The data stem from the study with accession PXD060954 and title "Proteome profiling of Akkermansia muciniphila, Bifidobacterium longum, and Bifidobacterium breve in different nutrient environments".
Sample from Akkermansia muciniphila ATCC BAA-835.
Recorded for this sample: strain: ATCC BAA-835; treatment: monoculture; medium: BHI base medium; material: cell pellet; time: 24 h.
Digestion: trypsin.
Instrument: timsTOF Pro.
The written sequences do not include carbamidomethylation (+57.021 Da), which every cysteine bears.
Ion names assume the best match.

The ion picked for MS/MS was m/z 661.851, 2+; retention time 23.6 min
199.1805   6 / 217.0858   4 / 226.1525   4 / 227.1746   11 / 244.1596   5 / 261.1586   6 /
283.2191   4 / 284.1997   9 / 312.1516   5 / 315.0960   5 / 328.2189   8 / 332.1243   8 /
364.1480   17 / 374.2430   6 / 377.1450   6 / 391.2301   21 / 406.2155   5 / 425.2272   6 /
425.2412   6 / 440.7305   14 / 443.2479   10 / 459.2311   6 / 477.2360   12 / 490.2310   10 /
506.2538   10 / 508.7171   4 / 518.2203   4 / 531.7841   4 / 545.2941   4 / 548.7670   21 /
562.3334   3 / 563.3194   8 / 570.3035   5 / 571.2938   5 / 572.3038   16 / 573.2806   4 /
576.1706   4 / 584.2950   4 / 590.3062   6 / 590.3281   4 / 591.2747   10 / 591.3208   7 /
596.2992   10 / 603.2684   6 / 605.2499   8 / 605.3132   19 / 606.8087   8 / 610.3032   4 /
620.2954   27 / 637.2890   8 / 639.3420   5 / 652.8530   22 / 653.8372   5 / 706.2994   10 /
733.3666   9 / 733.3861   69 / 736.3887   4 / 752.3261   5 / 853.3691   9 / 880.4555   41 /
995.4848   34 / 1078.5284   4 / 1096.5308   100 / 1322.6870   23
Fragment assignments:
391.2301	y3
506.2538	y4
620.2954	y5
733.3861	y6
880.4555	y7
440.7305	y7++
995.4848	y8
1096.5308	y9
548.7670	y9++
605.3132	y10++
227.1746	b2
328.2189	b3
443.2479	b4
590.3281	b5
226.1525	y2-H2O
603.2684	y5-NH3
1078.5284	y9-H2O
596.2992	y10-H2O++
425.2412	b4-H2O
572.3038	b5-H2O
199.1805	a2
652.8530	precursor-H2O++
1322.6870	precursor
261.1586	int. FI
364.1480	int. TDF
377.1450	int. NDF
477.2360	int. LTDF
490.2310	int. DFIN
Proposed peptides:
* LLTDFINDFPK | high, 99%
Mods: none
Matched intensity: 72%
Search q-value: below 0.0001
Protein: Tetratricopeptide TPR_2 repeat protein (Amuc_1240, B2URI0)
Residues: 435-445